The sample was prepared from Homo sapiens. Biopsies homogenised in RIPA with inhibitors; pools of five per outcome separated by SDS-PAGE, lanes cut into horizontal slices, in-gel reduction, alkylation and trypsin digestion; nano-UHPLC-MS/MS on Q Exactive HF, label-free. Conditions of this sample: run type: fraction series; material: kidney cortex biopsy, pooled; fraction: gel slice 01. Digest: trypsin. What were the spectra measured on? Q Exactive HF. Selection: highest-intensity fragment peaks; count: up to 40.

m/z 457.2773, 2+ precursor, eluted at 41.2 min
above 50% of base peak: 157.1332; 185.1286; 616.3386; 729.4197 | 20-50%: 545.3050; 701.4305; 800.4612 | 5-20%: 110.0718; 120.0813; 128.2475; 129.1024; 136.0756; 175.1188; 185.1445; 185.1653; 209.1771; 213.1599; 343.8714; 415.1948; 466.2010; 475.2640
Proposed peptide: LALALQER
Confidence in the match: high
Chemical formula: C40H72N12O12 | Precursor mass error: +0.9 ppm | Bonds covered: 5 of 7 | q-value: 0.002 | Species: Homo sapiens | Precursor neutral mass: 912.540 Da | Residues the ladder does not order: L5-E7
Peak annotations: 157.1332 [a2]; 175.1188 [y1]; 185.1286 [b2]; 415.1948 [y3-NH3]; 545.3050 [y4]; 616.3386 [y5]; 729.4197 [y6]; 800.4612 [y7]